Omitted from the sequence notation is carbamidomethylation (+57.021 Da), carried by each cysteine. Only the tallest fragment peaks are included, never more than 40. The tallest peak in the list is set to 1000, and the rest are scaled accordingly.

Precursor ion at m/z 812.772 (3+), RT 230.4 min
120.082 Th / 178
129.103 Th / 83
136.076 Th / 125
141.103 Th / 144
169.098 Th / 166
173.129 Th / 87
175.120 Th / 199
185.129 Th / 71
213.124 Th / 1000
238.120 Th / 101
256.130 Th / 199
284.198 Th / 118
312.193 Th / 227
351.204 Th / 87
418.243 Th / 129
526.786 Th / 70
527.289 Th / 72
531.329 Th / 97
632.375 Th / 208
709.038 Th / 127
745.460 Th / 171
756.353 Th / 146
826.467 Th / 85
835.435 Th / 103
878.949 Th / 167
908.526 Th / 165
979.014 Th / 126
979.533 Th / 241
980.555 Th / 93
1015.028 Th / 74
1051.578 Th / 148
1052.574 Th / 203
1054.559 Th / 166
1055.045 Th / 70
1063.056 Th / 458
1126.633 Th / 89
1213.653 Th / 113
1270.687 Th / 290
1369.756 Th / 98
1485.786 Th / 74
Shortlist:
- [Acetyl]-AVVPASLSGQDVGSFAYLTIKDR (confidence 99%)
PTMs: acetylation on the N-terminus
Chemical formula: C109H174N28O35
Bonds covered: 15 of 22
Taxon: Homo sapiens
Measured neutral mass: 2435.294 Da
Order taken from the database: A1-V2, P4-A5, S6-L7, G9-D11, F15-A16, K21-D22
Fragment ions: imm(F) (120.082), imm(Y) (136.076), internal PA-CO (141.103), internal PA (169.098), y1 (175.120), a2 (185.129), b2 (213.124), internal PAS-H2O (238.120), internal PAS (256.130), a3 (284.198), b3 (312.193), y3 (418.243), y4 (531.329), y5 (632.375), y20(3+) (709.038), y6 (745.460), y15(2+) (835.435), y16(2+) (878.949), y7 (908.526), y18(2+) (979.014), y20(2+) (1063.056), y9 (1126.633), y10 (1213.653), y11 (1270.687), y12 (1369.756)

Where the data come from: The sample was sourced from Homo sapiens. Conditions of this sample: material: cell line; strain: IOSE397. The proteins had been digested by trypsin. Fragmentation was done with HCD.